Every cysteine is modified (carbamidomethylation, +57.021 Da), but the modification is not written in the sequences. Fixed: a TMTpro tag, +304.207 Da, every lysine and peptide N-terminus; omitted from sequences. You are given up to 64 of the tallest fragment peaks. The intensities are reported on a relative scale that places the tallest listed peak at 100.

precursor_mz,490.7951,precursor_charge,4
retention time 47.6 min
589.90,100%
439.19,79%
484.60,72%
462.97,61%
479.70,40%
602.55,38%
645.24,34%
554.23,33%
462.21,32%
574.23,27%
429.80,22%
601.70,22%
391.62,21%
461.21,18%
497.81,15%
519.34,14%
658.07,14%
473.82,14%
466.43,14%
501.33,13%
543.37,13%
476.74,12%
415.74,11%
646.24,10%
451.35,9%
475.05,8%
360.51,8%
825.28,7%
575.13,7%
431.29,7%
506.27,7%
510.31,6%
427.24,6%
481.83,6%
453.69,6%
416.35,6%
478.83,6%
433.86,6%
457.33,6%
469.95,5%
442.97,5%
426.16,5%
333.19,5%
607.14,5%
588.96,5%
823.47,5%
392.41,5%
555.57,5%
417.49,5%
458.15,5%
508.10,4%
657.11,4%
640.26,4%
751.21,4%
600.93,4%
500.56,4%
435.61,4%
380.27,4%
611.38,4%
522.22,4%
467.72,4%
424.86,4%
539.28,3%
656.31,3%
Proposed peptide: AKN(deam)ALAHALQSAR
Conf.: 0.98
Mods: deamidation on N3 | Formula: C73[13C]14H148N22[15N]4O24 | Error: +0.1 ppm | Share of listed intensity explained: 50% | Bonds covered: 8 of 12 | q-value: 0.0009
Peak labels: 333.19 = y3; 461.21 = y4; 574.23 = y5; 645.24 = y6; 391.62 = y7^2+; 519.34 = y10^2+; 462.21 = b3^2+; 497.81 = b4^2+; 554.23 = b5^2+; 589.90 = b6^2+; 439.19 = b7^3+; 462.97 = b8^3+; 543.37 = b10^3+; 575.13 = y5 isotope; 646.24 = y6 isotope

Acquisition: Organism(s): Homo sapiens. Proteins were cut into peptides with trypsin. Instrument: Orbitrap Fusion Lumos, CID. Fragment m/z values are accurate only to about 0.5.